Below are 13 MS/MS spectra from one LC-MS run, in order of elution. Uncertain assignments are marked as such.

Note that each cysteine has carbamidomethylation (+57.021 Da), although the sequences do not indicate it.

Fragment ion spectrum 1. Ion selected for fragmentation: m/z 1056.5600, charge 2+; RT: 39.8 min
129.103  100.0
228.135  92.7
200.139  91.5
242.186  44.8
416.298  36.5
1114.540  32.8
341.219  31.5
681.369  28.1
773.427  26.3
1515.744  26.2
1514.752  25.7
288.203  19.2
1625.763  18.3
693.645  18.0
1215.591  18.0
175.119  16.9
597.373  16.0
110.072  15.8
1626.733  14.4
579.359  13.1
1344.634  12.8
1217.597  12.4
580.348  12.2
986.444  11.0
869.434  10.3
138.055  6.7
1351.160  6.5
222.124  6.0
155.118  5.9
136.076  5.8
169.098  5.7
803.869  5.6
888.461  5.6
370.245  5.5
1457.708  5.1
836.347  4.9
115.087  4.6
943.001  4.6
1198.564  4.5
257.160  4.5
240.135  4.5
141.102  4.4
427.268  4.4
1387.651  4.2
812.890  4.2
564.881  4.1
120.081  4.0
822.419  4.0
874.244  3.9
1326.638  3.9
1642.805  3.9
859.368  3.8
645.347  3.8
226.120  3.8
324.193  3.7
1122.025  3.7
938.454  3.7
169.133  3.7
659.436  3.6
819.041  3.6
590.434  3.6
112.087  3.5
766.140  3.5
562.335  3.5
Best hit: NILKQGIETPEDQNDLRK selected as M+1 (fairly confident)
Elemental formula: C89H151N27O32 | Bonds covered: 11 of 17
Fragment assignments:
- imm R-NH3, 112.087
- y1-H2O, 129.103
- a2, 200.139
- b2, 228.135
- int LK, 242.186
- int KQ, 257.160
- b3-NH3, 324.193
- b3, 341.219
- int LKQ, 370.245
- y3, 416.298
- int LKQG, 427.268
- b5-H2O, 579.359
- b5-NH3, 580.348
- b5, 597.373
- y6, 773.427
- y14-H2O++, 812.890
- y7, 888.461
- y9, 1114.540
- y10-NH3, 1198.564
- y10, 1215.591
- y11-H2O, 1326.638
- y11, 1344.634
- y12, 1457.708
- y13, 1514.752
- y13 M+1, 1515.744
- y14-NH3, 1625.763
- y14, 1642.805

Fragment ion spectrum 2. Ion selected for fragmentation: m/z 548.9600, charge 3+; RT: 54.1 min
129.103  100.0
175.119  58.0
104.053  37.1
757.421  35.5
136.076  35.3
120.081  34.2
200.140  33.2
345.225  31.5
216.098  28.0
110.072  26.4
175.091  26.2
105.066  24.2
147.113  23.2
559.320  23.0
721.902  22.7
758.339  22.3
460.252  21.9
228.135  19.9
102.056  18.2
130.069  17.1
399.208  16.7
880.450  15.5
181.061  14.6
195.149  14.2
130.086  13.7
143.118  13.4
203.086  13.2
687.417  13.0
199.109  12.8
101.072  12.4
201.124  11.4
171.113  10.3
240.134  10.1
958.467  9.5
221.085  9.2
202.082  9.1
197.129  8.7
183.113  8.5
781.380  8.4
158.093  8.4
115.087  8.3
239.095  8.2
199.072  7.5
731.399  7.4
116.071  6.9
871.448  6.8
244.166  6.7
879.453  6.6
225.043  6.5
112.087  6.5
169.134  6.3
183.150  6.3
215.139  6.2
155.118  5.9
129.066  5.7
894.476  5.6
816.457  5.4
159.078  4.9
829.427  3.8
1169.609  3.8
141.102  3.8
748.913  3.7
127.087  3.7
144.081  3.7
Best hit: MAVERELEKVDAVR (fairly confident)
Elemental formula: C69H121N21O23S | Bonds covered: 8 of 13
Fragment assignments:
- imm E, 102.056
- imm M, 104.053
- imm R-NH3, 112.087
- y1-NH3, 158.093
- a2, 175.091
- y1, 175.119
- b2, 203.086
- y3, 345.225
- y4, 460.252
- y5, 559.320
- y6, 687.417
- y12++, 721.902
- y13-NH3++, 748.913
- y13++, 757.421
- y7, 816.457
- b7, 829.427
- b8, 958.467

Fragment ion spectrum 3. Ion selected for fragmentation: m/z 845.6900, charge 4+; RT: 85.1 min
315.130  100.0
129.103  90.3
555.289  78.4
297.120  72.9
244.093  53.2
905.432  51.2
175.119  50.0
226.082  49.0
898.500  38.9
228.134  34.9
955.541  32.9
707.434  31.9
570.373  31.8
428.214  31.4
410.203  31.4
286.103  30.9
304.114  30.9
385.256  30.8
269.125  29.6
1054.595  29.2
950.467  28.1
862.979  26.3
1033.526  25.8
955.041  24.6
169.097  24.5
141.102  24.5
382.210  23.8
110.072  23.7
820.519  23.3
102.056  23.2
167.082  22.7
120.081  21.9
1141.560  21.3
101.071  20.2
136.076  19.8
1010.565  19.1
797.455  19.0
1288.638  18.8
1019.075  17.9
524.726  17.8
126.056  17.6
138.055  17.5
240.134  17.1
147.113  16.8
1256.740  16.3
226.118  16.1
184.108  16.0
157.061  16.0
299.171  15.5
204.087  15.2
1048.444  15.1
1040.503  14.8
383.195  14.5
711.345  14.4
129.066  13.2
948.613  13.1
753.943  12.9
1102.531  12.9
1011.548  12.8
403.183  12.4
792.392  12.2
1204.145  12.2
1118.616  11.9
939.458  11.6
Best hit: ENALVQMADGNQAQLAMSHLNGHKLHGKPIR selected as M+1 (fairly confident)
Elemental formula: C143H236N48O43S2 | Bonds covered: 19 of 30
Fragment assignments:
- imm Q, 101.071
- a1, 102.056
- imm H, 110.072
- y1, 175.119
- b2-H2O, 226.082
- int VQ, 228.134
- b2, 244.093
- b3-H2O, 297.120
- int NAL, 299.171
- b3, 315.130
- y3, 385.256
- b4-H2O, 410.203
- b4, 428.214
- y5, 570.373
- y6, 707.434
- y13++, 753.943
- y14++, 797.455
- y7, 820.519
- y15++, 862.979
- y16++, 898.500
- y8, 948.613
- y17++, 955.041
- y17++ M+1, 955.541
- y18-NH3++, 1010.565
- y18++, 1019.075
- y19++, 1054.595
- y20++, 1118.616
- y22++, 1204.145
- y11, 1256.740

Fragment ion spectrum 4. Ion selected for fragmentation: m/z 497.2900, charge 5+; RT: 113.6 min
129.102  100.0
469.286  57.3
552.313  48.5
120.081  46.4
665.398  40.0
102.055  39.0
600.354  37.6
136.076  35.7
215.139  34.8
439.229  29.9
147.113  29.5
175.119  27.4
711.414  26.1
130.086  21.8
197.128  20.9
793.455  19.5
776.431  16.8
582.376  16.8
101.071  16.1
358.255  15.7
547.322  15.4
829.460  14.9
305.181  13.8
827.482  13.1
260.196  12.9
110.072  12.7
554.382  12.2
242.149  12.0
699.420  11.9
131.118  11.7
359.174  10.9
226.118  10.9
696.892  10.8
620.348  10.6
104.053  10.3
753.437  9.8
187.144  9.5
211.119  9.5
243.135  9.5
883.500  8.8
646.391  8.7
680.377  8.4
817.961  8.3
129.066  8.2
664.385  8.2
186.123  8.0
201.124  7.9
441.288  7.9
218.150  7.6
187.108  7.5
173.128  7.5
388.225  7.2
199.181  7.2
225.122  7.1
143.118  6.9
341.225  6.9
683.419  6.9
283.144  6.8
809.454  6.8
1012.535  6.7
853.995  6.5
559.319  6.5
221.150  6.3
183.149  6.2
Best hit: ARLQIEIGKLRAELDEVNKSAK selected as M+1 (fairly confident)
Elemental formula: C107H189N33O34 | Bonds covered: 12 of 21
Fragment assignments:
- imm Q, 101.071
- imm E, 102.055
- y1-H2O, 129.102
- y1-NH3, 130.086
- y1, 147.113
- y2-NH3, 201.124
- b2-NH3, 211.119
- y2, 218.150
- y3, 305.181
- b3, 341.225
- y7++, 388.225
- b4, 469.286
- y5, 547.322
- b5, 582.376
- y6, 646.391
- y12++, 680.377
- a6, 683.419
- b6, 711.414
- y15++, 829.460
- b15++, 853.995

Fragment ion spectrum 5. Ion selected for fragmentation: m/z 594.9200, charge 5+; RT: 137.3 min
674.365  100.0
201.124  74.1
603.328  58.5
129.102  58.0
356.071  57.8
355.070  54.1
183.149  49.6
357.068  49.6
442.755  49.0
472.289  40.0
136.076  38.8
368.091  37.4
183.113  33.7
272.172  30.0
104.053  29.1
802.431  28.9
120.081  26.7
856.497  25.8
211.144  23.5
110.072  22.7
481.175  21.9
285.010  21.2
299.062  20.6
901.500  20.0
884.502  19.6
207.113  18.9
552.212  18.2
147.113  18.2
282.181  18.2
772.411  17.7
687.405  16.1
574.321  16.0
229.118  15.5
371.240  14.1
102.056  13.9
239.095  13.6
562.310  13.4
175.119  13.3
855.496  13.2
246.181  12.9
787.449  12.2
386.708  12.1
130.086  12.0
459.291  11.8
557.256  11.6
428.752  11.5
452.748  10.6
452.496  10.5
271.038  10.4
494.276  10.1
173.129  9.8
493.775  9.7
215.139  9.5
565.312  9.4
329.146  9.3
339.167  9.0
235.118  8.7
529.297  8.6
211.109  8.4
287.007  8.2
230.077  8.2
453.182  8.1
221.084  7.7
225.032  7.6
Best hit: EVAGAKPHITAAEGKLHN(+0.98)MIVDLDNVVK (fairly confident)
Elemental formula: C130H216N36O41S | Bonds covered: 9 of 27
Fragment assignments:
- a1, 102.056
- imm M, 104.053
- imm H, 110.072
- y1-H2O, 129.102
- y1-NH3, 130.086
- y1, 147.113
- y3++, 173.129
- a2, 201.124
- b2-H2O, 211.109
- b2, 229.118
- y2, 246.181
- int DNV, 329.146
- b4-H2O, 339.167
- b8-H2O++, 386.708
- y4, 459.291
- b10-H2O++, 493.775
- int KLHN(+0.98), 494.276
- b11-H2O++, 529.297
- y5, 574.321
- y6, 687.405
- b8-H2O, 772.411
- y7, 802.431
- y8, 901.500

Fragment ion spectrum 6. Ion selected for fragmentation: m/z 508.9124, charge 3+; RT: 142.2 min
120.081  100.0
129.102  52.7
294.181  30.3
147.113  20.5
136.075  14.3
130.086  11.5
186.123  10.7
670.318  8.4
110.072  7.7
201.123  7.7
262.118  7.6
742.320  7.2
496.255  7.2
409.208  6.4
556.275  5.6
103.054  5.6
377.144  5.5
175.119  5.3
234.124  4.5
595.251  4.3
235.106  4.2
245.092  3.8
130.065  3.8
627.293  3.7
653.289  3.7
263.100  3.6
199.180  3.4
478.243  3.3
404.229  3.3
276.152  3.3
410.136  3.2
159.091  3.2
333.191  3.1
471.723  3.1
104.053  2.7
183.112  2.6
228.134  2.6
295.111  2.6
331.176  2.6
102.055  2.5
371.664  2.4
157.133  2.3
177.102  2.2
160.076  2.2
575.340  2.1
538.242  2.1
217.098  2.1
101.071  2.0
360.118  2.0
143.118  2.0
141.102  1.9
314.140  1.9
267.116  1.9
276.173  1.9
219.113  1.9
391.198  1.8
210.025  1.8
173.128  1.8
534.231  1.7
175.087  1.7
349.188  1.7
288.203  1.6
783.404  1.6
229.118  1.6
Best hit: FGKYMDINFDFK (confident)
Elemental formula: C73H101N15O19S | Bonds covered: 9 of 11
Fragment assignments:
- imm M, 104.053
- imm F, 120.081
- y1-H2O, 129.102
- y1-NH3, 130.086
- imm Y, 136.075
- y1, 147.113
- a2, 177.102
- int GK, 186.123
- int DI-CO, 201.123
- int IN, 228.134
- int DI, 229.118
- int NF-CO, 234.124
- int FD-CO, 235.106
- int NF, 262.118
- int FD, 263.100
- int YM-CO, 267.116
- y2, 294.181
- int YM, 295.111
- b3, 333.191
- int GKY, 349.188
- b6++, 371.664
- int NFD, 377.144
- y3-H2O, 391.198
- y3, 409.208
- int YMD, 410.136
- b4-H2O, 478.243
- b4, 496.255
- y4, 556.275
- b5, 627.293
- y5-NH3, 653.289
- y5, 670.318
- b6, 742.320
- y6, 783.404

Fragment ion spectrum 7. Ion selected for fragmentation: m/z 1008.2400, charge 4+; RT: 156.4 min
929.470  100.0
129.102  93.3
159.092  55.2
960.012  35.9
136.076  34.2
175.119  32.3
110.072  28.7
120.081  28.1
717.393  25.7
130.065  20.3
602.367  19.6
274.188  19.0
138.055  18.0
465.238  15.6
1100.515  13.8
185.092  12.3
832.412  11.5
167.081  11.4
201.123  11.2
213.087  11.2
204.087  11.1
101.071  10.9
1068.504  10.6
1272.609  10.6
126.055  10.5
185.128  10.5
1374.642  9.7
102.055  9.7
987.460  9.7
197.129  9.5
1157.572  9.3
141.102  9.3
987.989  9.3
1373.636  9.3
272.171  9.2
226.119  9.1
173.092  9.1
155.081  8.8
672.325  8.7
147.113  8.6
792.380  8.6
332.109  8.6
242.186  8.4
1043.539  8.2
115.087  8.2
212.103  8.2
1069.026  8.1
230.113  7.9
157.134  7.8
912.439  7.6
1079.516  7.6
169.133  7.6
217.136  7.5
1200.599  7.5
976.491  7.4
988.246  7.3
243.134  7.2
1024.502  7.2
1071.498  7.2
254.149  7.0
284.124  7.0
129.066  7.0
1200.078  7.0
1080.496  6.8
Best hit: LKPPVHYN(+0.98)GPSKAGYVDFENGQWATDDIPDDLNSIR (doubtful); LKPPVHYNGPSKAGYVDFEN(+0.98)GQWATDDIPDDLNSIR (doubtful); LKPPVHYNGPSKAGYVDFENGQWATDDIPDDLNSIR selected as M+1 (doubtful)
Fragment assignments for the first candidate:
- imm Q, 101.071
- imm E, 102.055
- imm H, 110.072
- imm F, 120.081
- int AG, 129.066
- imm Y, 136.076
- int GP, 155.081
- imm W, 159.092
- int PS-H2O, 167.081
- int PV-CO, 169.133
- int AT, 173.092
- y1, 175.119
- int PS, 185.092
- int PV, 197.129
- int SI, 201.123
- int PD, 213.087
- b2, 242.186
- int TDD, 332.109
- y8++, 465.238
- y5, 602.367
- y6, 717.393
- y7, 832.412
- y8-NH3, 912.439
- y8, 929.470
- y10, 1157.572
- b22++, 1200.599
- y11, 1272.609
- y12, 1373.636
- y12 M+1, 1374.642

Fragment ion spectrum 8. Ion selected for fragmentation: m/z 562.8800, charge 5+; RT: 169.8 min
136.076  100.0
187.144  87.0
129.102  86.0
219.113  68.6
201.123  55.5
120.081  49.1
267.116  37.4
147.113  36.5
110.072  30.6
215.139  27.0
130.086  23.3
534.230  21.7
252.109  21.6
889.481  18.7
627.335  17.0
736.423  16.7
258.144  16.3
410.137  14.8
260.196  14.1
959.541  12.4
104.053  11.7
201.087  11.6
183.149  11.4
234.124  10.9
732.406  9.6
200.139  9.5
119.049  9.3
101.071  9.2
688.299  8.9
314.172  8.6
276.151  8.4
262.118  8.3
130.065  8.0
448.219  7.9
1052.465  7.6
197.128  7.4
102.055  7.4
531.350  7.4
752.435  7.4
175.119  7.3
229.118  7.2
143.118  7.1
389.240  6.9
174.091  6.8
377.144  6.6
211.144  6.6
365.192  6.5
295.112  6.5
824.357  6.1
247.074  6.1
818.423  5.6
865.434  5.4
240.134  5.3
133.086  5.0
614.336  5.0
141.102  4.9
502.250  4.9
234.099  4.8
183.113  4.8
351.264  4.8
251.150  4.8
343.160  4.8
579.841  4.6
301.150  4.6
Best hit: YMDINFDFKGDPIGGHIHSYLLEK selected as M+1 (fairly confident)
Elemental formula: C130H189N31O37S | Bonds covered: 9 of 23
Fragment assignments:
- imm E, 102.055
- imm M, 104.053
- imm H, 110.072
- imm F, 120.081
- y1-H2O, 129.102
- y1-NH3, 130.086
- imm Y, 136.076
- y1, 147.113
- int GGH, 252.109
- y2-H2O, 258.144
- a2, 267.116
- y2, 276.151
- b2, 295.112
- int KGD, 301.150
- int DIN, 343.160
- int IGGH, 365.192
- int NFD, 377.144
- y3, 389.240
- b3, 410.137
- int DFKG, 448.219
- y11++, 627.335
- y13++, 732.406
- y15++, 818.423
- y7, 889.481

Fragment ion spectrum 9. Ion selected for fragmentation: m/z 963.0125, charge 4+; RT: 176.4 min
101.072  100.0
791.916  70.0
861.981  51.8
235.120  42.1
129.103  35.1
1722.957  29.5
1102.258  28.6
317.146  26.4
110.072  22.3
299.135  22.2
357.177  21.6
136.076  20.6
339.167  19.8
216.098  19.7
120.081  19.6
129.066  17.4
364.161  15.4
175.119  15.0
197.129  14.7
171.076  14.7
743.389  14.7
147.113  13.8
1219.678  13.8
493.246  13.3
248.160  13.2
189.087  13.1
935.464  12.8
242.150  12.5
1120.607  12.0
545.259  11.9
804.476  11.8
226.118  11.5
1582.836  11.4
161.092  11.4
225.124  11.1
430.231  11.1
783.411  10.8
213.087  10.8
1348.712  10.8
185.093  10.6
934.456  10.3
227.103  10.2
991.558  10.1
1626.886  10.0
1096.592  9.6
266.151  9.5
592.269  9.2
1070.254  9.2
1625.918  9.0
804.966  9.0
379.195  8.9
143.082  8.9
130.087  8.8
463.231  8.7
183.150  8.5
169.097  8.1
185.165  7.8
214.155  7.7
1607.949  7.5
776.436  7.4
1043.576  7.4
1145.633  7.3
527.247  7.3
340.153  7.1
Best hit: TSQLDPPALQAPRPLPQLLDDPHEVEKSGLLNMTK (fairly confident)
Elemental formula: C169H278N46O54S | Bonds covered: 15 of 34
Fragment assignments:
- imm Q, 101.072
- imm H, 110.072
- y1-H2O, 129.103
- y1-NH3, 130.087
- y1, 147.113
- a2, 161.092
- b2-H2O, 171.076
- b2, 189.087
- y2, 248.160
- int PPA, 266.151
- b3-H2O, 299.135
- b3, 317.146
- int QLD, 357.177
- int PHE, 364.161
- y3, 379.195
- b4, 430.231
- int PHEV, 463.231
- y4, 493.246
- b5-H2O, 527.247
- b5, 545.259
- int PHEVE, 592.269
- y13++, 743.389
- y7, 776.436
- y14-NH3++, 783.411
- y14++, 791.916
- y9, 991.558
- y30+++, 1102.258
- y10, 1120.607
- y11, 1219.678
- y12, 1348.712
- y14, 1582.836

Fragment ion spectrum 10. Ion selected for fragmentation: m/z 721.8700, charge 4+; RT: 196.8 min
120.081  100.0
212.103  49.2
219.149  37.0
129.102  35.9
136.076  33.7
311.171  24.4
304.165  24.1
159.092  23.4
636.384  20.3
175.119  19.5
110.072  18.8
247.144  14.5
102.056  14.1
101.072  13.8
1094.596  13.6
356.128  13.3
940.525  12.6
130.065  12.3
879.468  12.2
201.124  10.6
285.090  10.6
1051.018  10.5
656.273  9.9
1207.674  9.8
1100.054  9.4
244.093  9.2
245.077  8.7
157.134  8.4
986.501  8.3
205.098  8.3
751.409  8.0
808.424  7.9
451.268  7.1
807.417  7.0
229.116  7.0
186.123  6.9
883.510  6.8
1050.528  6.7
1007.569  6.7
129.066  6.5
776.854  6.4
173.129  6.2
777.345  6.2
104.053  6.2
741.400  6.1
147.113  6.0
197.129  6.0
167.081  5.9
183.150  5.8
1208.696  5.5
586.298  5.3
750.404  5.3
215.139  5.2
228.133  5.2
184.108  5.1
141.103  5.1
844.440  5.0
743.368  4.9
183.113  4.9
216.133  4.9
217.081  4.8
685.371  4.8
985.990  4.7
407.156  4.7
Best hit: VFGAPNVVEDEIDQYLSKQDGKIYR selected as M+1 (fairly confident)
Elemental formula: C129H199N33O42 | Bonds covered: 15 of 24
Fragment assignments:
- imm Q, 101.072
- imm E, 102.056
- imm F, 120.081
- int GA, 129.066
- imm Y, 136.076
- int LS-CO, 173.129
- y1, 175.119
- int LS-H2O, 183.113
- int PN-CO, 184.108
- int GK, 186.123
- int LS, 201.124
- int FG, 205.098
- int PN, 212.103
- int SK, 216.133
- int ED-CO, 217.081
- a2, 219.149
- int DQ, 244.093
- int ED, 245.077
- b2, 247.144
- b3, 304.165
- int PNV, 311.171
- int DQY, 407.156
- y3, 451.268
- b6, 586.298
- y5, 636.384
- b7, 685.371
- y12-NH3++, 741.400
- y6, 751.409
- y13++, 807.417
- y7, 879.468
- y16++, 985.990
- y8, 1007.569
- y17++, 1050.528
- y9, 1094.596
- y18++, 1100.054
- y10, 1207.674

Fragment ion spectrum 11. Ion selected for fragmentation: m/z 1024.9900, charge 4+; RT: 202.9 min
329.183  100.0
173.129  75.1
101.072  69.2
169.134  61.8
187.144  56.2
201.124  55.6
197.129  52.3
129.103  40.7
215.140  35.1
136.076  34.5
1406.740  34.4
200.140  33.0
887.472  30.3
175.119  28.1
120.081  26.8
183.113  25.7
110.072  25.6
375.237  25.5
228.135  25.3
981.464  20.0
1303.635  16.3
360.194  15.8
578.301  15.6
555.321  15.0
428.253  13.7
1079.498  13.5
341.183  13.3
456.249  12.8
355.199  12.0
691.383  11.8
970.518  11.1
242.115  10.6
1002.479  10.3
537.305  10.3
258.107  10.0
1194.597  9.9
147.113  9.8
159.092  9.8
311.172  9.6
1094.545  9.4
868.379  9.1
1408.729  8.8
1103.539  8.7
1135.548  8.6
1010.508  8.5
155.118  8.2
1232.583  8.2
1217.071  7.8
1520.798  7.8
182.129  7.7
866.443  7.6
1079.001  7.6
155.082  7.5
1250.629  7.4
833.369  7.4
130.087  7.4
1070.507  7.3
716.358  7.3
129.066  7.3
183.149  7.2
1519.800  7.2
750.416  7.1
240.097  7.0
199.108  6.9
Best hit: TVQVPVYSEQEYQLYLHDDAWTKAETDHLFDLSR (fairly confident)
Elemental formula: C185H270N46O60 | Bonds covered: 14 of 33
Fragment assignments:
- imm Q, 101.072
- imm H, 110.072
- imm F, 120.081
- imm Y, 136.076
- imm W, 159.092
- int VP-CO, 169.134
- a2, 173.129
- y1, 175.119
- b2-H2O, 183.113
- int VP, 197.129
- int KA, 200.140
- b2, 201.124
- int VQ, 228.135
- int EQ-H2O, 240.097
- int EQ, 258.107
- b3-H2O, 311.172
- b3, 329.183
- int PVY, 360.194
- y3, 375.237
- b4, 428.253
- y12++, 716.358
- y6, 750.416
- y7, 887.472
- y18-NH3++, 1070.507
- y18++, 1079.001
- y18++ M+1, 1079.498
- y9, 1103.539
- y19++, 1135.548
- y20++, 1217.071
- y10, 1232.583
- y11, 1303.635

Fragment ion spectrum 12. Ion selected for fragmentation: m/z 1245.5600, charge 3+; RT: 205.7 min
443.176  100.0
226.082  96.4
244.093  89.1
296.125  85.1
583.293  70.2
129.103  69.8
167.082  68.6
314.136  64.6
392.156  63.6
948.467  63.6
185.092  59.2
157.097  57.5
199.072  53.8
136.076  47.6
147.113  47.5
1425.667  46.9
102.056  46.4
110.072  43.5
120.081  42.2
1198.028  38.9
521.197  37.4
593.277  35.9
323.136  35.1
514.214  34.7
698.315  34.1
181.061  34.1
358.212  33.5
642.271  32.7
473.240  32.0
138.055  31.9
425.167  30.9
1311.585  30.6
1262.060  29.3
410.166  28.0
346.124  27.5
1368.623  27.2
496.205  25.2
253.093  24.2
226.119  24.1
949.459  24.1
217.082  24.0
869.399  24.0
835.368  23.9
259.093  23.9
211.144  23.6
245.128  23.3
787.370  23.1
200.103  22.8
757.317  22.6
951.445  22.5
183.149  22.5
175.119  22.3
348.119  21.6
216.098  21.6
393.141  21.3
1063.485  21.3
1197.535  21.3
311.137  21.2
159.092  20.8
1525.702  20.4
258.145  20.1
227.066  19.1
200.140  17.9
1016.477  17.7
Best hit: ENPSEEAQNLVEFTDEEGYGRYLDLHDCYLK selected as M+1 (fairly confident); ENPSEEAQN(+0.98)LVEFTDEEGYGRYLDLHDCYLK (doubtful)
Elemental formula: C162H237N41O59S | Bonds covered: 12 of 30
Fragment assignments for the first candidate:
- a1, 102.056
- imm H, 110.072
- imm F, 120.081
- y1-H2O, 129.103
- imm Y, 136.076
- y1, 147.113
- a2, 216.098
- b2-H2O, 226.082
- b2-NH3, 227.066
- b2, 244.093
- int PSE-H2O, 296.125
- int PSE, 314.136
- b3-H2O, 323.136
- int SEE, 346.124
- b4-H2O, 410.166
- int PSEE, 443.176
- int PSEEA, 514.214
- y4, 583.293
- int PSEEAQ, 642.271
- y5, 698.315
- y6, 835.368
- y7, 948.467
- y15++, 951.445
- y8, 1063.485
- y19++, 1197.535
- b21++, 1198.028
- y20++, 1262.060
- y21++, 1311.585

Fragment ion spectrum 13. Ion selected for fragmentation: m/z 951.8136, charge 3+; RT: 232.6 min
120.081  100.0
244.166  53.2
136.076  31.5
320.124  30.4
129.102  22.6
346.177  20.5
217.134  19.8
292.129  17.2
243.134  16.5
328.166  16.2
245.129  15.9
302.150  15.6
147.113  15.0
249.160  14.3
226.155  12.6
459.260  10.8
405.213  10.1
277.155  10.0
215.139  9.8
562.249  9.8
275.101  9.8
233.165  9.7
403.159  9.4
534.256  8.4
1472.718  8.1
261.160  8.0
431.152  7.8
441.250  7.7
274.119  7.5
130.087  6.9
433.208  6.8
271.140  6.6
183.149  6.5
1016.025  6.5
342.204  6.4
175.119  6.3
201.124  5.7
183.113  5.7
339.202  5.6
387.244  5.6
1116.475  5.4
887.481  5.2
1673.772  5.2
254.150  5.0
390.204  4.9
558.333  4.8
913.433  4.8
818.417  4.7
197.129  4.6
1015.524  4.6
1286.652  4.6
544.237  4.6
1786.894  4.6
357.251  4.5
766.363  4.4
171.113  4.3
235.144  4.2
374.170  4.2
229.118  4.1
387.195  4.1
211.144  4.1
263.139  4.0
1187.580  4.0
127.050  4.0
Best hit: N(+0.98)GFLEVYPFTLVADVNADRNMEIPK (fairly confident)
Elemental formula: C129H197N31O40S | Bonds covered: 11 of 24
Fragment assignments:
- imm F, 120.081
- y1-H2O, 129.102
- y1-NH3, 130.087
- imm Y, 136.076
- y1, 147.113
- int VA, 171.113
- int IP-CO, 183.149
- int TL-H2O, 197.129
- int EV-CO, 201.124
- int IP, 211.144
- int TL, 215.139
- int PF-CO, 217.134
- y2-H2O, 226.155
- int EV, 229.118
- int FL-CO, 233.165
- int VY-CO, 235.144
- int LE, 243.134
- y2, 244.166
- int PF, 245.129
- int FL, 261.160
- int VY, 263.139
- a3, 292.129
- b3, 320.124
- int PFT-H2O, 328.166
- int LEV, 342.204
- int PFT, 346.177
- y3, 357.251
- int FLE, 390.204
- a4, 405.213
- b4, 433.208
- int PFTL, 459.260
- a5, 534.256
- b5-H2O, 544.237
- int PFTLV, 558.333
- b5, 562.249
- y7, 887.481
- y18++, 1015.524
- y18++ M+1, 1016.025
- y10, 1187.580
- y11, 1286.652
- y13, 1472.718

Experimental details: The analysed material came from Homo sapiens. The study maps proteome changes in primary human peripheral blood mononuclear cells after inflammatory stimulation and after treatment of activated cells with the glucocorticoid dexamethasone. This dataset holds the nuclear protein fraction of stimulated, dexamethasone-treated cells from three donors, each split into four fractions and measured twice. Primary PBMCs stimulated and dexamethasone-treated; nuclear proteins extracted and fractionated into four fractions; shotgun LC-MS/MS on a Q Exactive. Conditions of this sample: material: peripheral blood mononuclear cells; treatment: inflammatory stimulation plus dexamethasone; extract: nuclear proteins; method: Q Exactive LC-MS/MS. Digested with trypsin. Fragmentation: HCD.